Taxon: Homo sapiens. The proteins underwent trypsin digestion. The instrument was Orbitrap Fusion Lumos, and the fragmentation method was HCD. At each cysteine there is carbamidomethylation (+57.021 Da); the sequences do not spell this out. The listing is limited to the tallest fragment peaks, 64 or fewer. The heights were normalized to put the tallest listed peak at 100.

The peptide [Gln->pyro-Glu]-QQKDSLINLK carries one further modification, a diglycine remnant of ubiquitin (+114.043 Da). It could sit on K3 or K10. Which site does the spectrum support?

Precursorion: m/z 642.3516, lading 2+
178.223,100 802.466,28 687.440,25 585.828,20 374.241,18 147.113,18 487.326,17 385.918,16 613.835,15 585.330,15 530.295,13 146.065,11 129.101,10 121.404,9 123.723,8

When tested against y1 at 147.113, y6 at 687.440 and y7 at 802.466, the placement at K3 holds and the placement at K10 does not. The peptide is [Gln->pyro-Glu]-QQK[GG]DSLINLK; the site is K3.

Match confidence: firm
What each peak is:
802.466 → y7
687.440 → y6
374.241 → y3
147.113 → y1
487.326 → y4
129.101 → y1-H2O